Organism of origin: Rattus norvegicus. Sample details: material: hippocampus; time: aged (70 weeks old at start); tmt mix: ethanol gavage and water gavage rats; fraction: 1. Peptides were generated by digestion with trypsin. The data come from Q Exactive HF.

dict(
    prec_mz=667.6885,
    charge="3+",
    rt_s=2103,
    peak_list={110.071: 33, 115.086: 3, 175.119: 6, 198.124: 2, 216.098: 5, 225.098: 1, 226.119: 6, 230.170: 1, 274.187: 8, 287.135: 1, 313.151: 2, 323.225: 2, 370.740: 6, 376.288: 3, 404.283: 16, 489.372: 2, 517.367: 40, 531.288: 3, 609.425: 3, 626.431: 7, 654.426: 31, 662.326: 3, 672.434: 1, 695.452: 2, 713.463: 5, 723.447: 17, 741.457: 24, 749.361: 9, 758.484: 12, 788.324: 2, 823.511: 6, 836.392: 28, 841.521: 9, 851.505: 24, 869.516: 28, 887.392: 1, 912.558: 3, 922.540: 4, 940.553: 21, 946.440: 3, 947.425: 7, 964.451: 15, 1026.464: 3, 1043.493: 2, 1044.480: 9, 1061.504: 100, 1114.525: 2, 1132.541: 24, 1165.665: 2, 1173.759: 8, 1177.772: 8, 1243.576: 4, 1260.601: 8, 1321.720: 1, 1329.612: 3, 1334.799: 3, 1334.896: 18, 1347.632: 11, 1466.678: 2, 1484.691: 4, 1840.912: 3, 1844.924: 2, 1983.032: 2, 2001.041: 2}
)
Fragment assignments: 175.119 = y1 +R | 274.187 = y2 +V | 531.288 = y4 +QE | 662.326 = y5 +M | 749.361 = y6 +S | 836.392 = y7 +S | 964.451 = y8 +Q | 1061.504 = y9 +P | 1132.541 = y10 +A | 1260.601 = y11 +Q | 1347.632 = y12 +S | 1484.691 = y13 +H | 404.283 = b1 +(+304.21)-V | 517.367 = b2 +L | 654.426 = b3 +H | 741.457 = b4 +S | 869.516 = b5 +Q | 940.553 = b6 +A | 1165.665 = b8 +PQ | 946.440 = y8-18 | 947.425 = y8-17 | 1043.493 = y9-18 | 1044.480 = y9-17 | 1114.525 = y10-18 | 1243.576 = y11-17 | 1329.612 = y12-18 | 1466.678 = y13-18 | 723.447 = b4-18 | 851.505 = b5-18 | 922.540 = b6-18 | 1321.720 = b10-18 | 376.288 = a1 | 489.372 = a2 | 626.431 = a3 | 713.463 = a4 | 841.521 = a5 | 912.558 = a6 | 2001.041 = precursor | 198.124 = PQ-28 internal | 216.098 = SQ internal | 225.098 = HS internal | 226.119 = PQ internal | 287.135 = SQA internal | 313.151 = PQS internal | 110.071 = immonium H
Rank 1: (+304.21)-VLHSQAPQSSMQEVR
Probability correct: 99%
Also possible: n/a
Modified residues: a TMTpro tag on the N-terminus; Chemical formula: C78[13C]7H142N24[15N]2O27S; Precursor mass error: +0.1 ppm; Intensity explained: 86%; From protein: AarF domain-containing protein kinase 1 (Adck1, A0A8I5Y874); Location: 117-131; Organism: Rattus norvegicus; Observed mass: 2000.044 Da; Residues whose order the peaks leave open: Q12-E13